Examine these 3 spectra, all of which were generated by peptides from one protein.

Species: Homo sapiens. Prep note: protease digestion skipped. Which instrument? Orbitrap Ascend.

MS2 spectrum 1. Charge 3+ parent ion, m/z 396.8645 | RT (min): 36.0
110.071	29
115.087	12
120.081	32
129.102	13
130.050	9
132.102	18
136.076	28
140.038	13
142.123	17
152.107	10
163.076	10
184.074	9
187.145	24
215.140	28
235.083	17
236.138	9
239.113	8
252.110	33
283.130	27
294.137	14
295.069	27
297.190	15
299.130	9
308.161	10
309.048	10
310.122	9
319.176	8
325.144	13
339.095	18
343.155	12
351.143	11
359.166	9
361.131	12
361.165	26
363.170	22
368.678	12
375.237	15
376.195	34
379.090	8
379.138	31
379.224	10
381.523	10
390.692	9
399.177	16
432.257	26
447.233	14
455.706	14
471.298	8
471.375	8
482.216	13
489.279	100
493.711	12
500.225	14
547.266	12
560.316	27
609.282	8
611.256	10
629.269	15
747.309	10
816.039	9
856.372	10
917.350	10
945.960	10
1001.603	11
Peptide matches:
#1 NHFTEAGGSRI	0.99
Ion assignments: 110.07 = Imm-H | 120.08 = Imm-F | 132.10 = y1+ | 235.08 = b2-NH3+ | 236.14 = y5-H2O++ | 252.11 = b2+ | 375.24 = y3+ | 399.18 = b3+ | 432.26 = y4+ | 482.22 = b4-H2O+ | 489.28 = y5+ | 500.23 = b4+ | 560.32 = y6+ | 611.26 = b5-H2O+ | 629.27 = b5+

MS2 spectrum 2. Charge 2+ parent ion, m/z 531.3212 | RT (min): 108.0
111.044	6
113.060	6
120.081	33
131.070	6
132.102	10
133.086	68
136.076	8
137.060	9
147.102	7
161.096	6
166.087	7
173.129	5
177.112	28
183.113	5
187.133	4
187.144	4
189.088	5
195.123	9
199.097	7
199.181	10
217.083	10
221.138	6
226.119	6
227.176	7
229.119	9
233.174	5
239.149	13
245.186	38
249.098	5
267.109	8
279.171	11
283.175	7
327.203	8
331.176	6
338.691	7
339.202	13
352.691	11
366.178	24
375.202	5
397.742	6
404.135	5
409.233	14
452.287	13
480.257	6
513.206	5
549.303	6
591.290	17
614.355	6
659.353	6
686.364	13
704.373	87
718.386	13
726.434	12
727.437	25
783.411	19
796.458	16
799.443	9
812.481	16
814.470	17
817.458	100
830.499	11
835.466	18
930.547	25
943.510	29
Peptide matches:
#1 EHVPQLLLL	0.99
Ion assignments: 132.10 = y1+ | 227.18 = y2-H2O+ | 245.19 = y2+ | 249.10 = b2-H2O+ | 267.11 = b2+ | 339.20 = PQL internal | 352.69 = b6++ | 366.18 = b3+ | 409.23 = b7++ | 452.29 = PQLL internal | 591.29 = b5+ | 686.36 = b6-H2O+ | 704.37 = b6+ | 799.44 = b7-H2O+ | 817.46 = b7+ | 930.55 = b8+

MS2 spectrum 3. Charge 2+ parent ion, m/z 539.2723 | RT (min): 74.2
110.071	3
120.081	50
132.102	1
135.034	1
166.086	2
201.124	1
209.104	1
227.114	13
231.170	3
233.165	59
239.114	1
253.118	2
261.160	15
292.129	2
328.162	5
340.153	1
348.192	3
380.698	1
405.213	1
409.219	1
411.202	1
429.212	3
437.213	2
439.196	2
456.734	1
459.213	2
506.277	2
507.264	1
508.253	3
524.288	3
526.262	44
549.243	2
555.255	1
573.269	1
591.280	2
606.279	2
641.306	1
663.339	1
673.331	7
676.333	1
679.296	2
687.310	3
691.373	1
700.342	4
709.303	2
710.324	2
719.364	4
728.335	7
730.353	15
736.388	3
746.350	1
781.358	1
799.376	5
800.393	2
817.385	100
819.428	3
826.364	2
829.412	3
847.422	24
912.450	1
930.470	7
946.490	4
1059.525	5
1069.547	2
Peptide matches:
#1 FLSGFPTTHA	0.99
Ion assignments: 110.07 = Imm-H | 120.08 = Imm-F | 201.12 = LS internal | 209.10 = y2-H2O+ | 227.11 = y2+ | 233.17 = a2+ | 239.11 = TH internal | 261.16 = b2+ | 292.13 = SGF internal | 328.16 = y3+ | 348.19 = b3+ | 405.21 = b4+ | 411.20 = y4-H2O+ | 429.21 = y4+ | 437.21 = PTTH internal | 456.73 = y9-H2O++ | 508.25 = y5-H2O+ | 526.26 = y5+ | 673.33 = y6+ | 730.35 = y7+ | 799.38 = y8-H2O+ | 817.39 = y8+ | 912.45 = y9-H2O+ | 930.47 = y9+

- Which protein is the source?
  Collagen alpha-3(VI) chain (COL6A3, P12111).